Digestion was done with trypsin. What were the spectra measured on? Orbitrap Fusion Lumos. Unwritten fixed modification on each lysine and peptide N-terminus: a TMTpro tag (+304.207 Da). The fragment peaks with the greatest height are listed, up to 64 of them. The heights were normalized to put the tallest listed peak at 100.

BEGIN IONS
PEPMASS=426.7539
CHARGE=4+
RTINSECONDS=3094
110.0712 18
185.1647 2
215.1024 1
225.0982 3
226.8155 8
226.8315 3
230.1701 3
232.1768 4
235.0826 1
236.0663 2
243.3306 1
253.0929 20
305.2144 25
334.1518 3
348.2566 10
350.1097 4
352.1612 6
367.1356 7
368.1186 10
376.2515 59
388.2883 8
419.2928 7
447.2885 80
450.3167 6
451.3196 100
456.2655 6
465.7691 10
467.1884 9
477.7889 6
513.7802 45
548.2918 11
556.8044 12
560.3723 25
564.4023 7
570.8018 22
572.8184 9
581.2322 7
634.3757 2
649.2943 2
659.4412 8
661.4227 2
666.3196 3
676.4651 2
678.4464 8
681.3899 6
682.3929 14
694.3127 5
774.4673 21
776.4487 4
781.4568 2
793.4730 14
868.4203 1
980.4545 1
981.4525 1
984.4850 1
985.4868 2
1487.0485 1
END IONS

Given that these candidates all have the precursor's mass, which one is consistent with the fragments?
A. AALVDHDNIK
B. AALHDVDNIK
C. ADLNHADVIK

The answer is A. Match counts for b and y ions: 14 for A, 11 for B and 4 for C.

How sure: 0.99
Peak labels: {"110.0712": "H immonium", "215.1024": "int VD", "225.0982": "int DH-CO", "253.0929": "int DH", "305.2144": "cleaved tag", "348.2566": "a1", "352.1612": "int VDH", "367.1356": "int HDN", "368.1186": "int DHD", "376.2515": "b1", "419.2928": "a2", "447.2885": "b2", "451.3196": "y1", "456.2655": "b6 2+", "465.7691": "y5 2+", "467.1884": "int VDHD", "513.7802": "b7 2+", "560.3723": "b3", "564.4023": "y2", "570.8018": "b8 2+", "572.8184": "y7 2+", "659.4412": "b4", "661.4227": "y3-NH3", "678.4464": "y3", "774.4673": "b5", "776.4487": "y4-NH3", "793.4730": "y4"}